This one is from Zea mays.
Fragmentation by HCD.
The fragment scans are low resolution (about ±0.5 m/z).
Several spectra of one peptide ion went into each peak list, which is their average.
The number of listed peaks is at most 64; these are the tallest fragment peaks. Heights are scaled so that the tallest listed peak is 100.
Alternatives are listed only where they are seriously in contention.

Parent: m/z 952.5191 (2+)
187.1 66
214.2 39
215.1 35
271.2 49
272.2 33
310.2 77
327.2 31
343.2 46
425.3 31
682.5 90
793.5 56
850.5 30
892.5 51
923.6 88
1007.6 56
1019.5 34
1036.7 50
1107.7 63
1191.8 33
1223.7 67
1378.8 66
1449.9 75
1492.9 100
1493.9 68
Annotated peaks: 271.2 [a3], 310.2 [y2], 682.5 [y6 or b7], 850.5 [b9-H2O], 923.6 [y8], 1036.7 [y9], 1107.7 [y10], 1378.8 [y13], 1492.9 [y14], 1493.9 [y14 iso1]
Likeliest peptide: LGQINGVDALLQAVAMYK [strong, 90%]
Mods: none
Calculated monoisotopic mass: 1903.0237 Da
Share of listed intensity explained: 51%
Bond coverage: 6 of 17
Order taken from the database: L1-I4, G6-D8, L11-M16, Y17-K18